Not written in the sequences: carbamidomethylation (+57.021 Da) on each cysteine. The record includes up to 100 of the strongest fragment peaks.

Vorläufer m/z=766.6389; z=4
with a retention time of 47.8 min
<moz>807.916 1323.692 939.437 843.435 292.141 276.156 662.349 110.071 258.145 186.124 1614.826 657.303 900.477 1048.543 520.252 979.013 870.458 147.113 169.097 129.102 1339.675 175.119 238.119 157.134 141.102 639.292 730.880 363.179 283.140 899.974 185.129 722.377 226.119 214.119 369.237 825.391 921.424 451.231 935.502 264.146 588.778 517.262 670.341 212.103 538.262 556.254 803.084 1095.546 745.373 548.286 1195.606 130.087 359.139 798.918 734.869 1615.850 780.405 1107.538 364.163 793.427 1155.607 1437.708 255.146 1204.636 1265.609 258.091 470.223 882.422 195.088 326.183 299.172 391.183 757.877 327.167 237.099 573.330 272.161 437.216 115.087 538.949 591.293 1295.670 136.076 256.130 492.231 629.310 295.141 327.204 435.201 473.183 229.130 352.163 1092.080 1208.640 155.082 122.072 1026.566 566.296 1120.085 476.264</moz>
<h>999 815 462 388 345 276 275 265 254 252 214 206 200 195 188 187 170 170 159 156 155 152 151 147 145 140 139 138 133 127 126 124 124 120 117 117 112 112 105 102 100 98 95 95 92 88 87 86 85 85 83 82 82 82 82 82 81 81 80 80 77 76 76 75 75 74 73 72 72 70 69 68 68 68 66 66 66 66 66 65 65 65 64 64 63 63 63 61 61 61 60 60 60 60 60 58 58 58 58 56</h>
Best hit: LAGGPCTPAGGPASALAPGHPAERPPLATDEK 0.99
PTMs: only the fixed ones; Matched intensity: 69%; Cleavages seen: 21 of 31; Protein match: F-box/LRR-repeat protein 16 (FBXL16, Q8N461); Position in protein: 69-100; Taxon: Homo sapiens; Observed mass: 3062.526 Da
Ions assigned: 110.071: immonium H, 129.102: y1-18, 130.087: y1-17, 141.102: internal PA-28, 147.113: y1, 155.082: internal GP, 157.134: a2, 169.097: internal PA, 185.129: b2, 195.088: internal GH, 212.103: internal GGP, 226.119: internal PAG, 238.119: internal PAS-18, 256.130: internal PAS, 258.091: internal PC, 258.145: y2-18, 272.161: internal SAL, 276.156: y2, 283.140: internal AGGP, 292.141: internal PGH, 299.172: b4, 327.167: internal TPAG, 359.139: internal PCT, 363.179: internal APGH, 391.183: y3, 435.201: internal HPAE, 451.231: internal PAGGPA, 492.231: y4, 538.949: y15^3, 556.254: b6, 629.310: a7, 639.292: b7-18, 657.303: b7, 662.349: y12^2, 730.880: y13^2, 798.918: y15-18^2, 803.084: y25^3, 807.916: y15^2, 825.391: b9, 843.435: y16^2, 870.458: y8, 882.422: b10, 899.974: y17^2, 900.477: y17^2+i, 921.424: b11-18, 935.502: y18^2, 939.437: b11, 979.013: y19^2, 1026.566: y9, 1120.085: y23^2, 1155.607: y10, 1195.606: y25-17^2, 1208.640: y11-18, 1323.692: y12, 1614.826: y15

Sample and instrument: Source organism: Homo sapiens. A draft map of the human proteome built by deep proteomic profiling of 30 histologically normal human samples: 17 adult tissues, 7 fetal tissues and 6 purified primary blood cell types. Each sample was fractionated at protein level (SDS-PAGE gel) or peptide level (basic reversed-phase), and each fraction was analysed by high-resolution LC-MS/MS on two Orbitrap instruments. The sample: clinical group: histologically normal; time: adult; material: frontal cortex; extract: basic reversed-phase peptide fractionation; method: basic reversed-phase fractionation, LTQ Orbitrap Elite; fraction: 09. Frag. method: HCD.